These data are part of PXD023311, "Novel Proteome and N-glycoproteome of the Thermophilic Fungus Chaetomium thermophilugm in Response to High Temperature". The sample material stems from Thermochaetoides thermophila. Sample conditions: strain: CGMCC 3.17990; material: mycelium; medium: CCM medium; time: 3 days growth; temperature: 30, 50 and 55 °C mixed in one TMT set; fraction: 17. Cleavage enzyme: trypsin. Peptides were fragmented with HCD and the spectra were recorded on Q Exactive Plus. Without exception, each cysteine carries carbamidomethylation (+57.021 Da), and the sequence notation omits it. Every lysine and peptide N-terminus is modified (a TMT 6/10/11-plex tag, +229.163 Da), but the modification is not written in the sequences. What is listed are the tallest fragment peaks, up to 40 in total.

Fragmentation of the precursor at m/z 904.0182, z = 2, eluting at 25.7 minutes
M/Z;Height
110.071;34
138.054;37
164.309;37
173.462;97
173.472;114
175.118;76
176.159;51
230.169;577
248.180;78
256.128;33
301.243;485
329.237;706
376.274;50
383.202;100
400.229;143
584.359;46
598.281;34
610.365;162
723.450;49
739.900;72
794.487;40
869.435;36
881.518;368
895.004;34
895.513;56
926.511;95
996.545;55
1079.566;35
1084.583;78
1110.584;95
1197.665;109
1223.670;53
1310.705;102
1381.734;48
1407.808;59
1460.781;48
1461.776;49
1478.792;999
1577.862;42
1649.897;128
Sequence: VPASLNDSALPIPGAR
Est. probability: 99%
Competing matches: none
PTMs: only the fixed ones
Chemical formula: C77[13C]4H136N21[15N]O24
Theoretical neutral mass: 1806.0202 Da
Mass error: +0.9 ppm
Bond coverage: 12 of 15
Protein: MEMO1 family protein (CTHT_0048080, G0SAX0)
What each peak is:
| m/z | ion |
|---|---|
| 175.12 | y1+ |
| 400.23 | y4+ |
| 610.37 | y6+ |
| 723.45 | y7+ |
| 794.49 | y8+ |
| 881.52 | y9+ |
| 996.55 | y10+ |
| 1110.58 | y11+ |
| 1223.67 | y12+ |
| 1310.71 | y13+ |
| 1381.73 | y14+ |
| 1478.79 | y15+ |
| 739.90 | y15++ |
| 329.24 | b1+ |
| 584.36 | b4+ |
| 926.51 | b7+ |
| 1084.58 | b9+ |
| 1197.67 | b10+ |
| 1407.81 | b12+ |
| 383.20 | y4-NH3+ |
| 1460.78 | y15-H2O+ |
| 1461.78 | y15-NH3+ |
| 301.24 | a1+ |
| 895.00 | precursor-H2O++ |
| 256.13 | int. PAS |
| 598.28 | int. PASLND |
| 230.17 | intact tag |
| 895.51 | precursor-H2O++ isotope |